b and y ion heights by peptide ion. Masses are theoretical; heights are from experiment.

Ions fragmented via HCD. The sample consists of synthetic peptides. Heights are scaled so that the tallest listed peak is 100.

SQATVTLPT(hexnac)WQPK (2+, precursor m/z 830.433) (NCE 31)
<peaks>
* 147.113 | 1 "y1"
* 216.098 | 100 "b2"
* 244.166 | 22 "y2"
* 287.135 | 47 "b3"
* 372.224 | 10 "y3"
* 388.183 | 23 "b4"
* 487.251 | 7 "b5"
* 558.303 | 13 "y4"
* 588.299 | 8 "b6"
* 701.383 | 8 "b7"
* 862.430 | 1 "y5"
* 959.483 | 68 "y6"
* 1072.567 | 16 "y7"
* 1173.615 | 43 "y8"
* 1272.683 | 9 "y9"
* 1373.731 | 9 "y10"
* 1444.768 | 10 "y11"
</peaks>

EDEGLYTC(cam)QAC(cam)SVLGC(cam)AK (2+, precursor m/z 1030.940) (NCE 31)
<peaks>
* 147.113 | 4 "y1"
* 218.150 | 23 "y2"
* 245.077 | 20 "b2"
* 374.119 | 7 "b3"
* 378.181 | 10 "y3"
* 431.141 | 19 "b4"
* 435.202 | 100 "y4"
* 544.225 | 25 "b5"
* 548.286 | 62 "y5"
* 647.354 | 19 "y6"
* 707.288 | 17 "b6"
* 734.387 | 33 "y7"
* 894.417 | 47 "y8"
* 965.454 | 68 "y9"
* 1093.513 | 35 "y10"
* 1253.544 | 86 "y11"
* 1354.591 | 99 "y12"
* 1517.655 | 52 "y13"
</peaks>

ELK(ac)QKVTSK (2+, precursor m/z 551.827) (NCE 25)
<peaks>
* 147.113 | 34 "y1"
* 234.145 | 48 "y2"
* 243.134 | 18 "b2"
* 335.193 | 69 "y3"
* 413.239 | 39 "b3"
* 430.764 | 100 "y7++"
* 434.261 | 33 "y4"
* 435.258 | 3 "b7++"
* 487.306 | 78 "y8++"
* 541.298 | 5 "b4"
* 562.356 | 30 "y5"
* 669.393 | 3 "b5"
* 690.414 | 79 "y6"
* 768.461 | 31 "b6"
* 860.520 | 50 "y7"
* 869.509 | 24 "b7"
* 956.541 | 17 "b8"
</peaks>

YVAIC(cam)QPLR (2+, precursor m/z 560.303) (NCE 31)
<peaks>
* 175.119 | 4 "y1"
* 263.139 | 26 "b2"
* 334.176 | 16 "b3"
* 337.176 | 4 "y5++"
* 385.256 | 9 "y3"
* 393.718 | 2 "y6++"
* 513.314 | 7 "y4"
* 673.345 | 42 "y5"
* 786.429 | 23 "y6"
* 857.466 | 100 "y7"
* 956.535 | 6 "y8"
</peaks>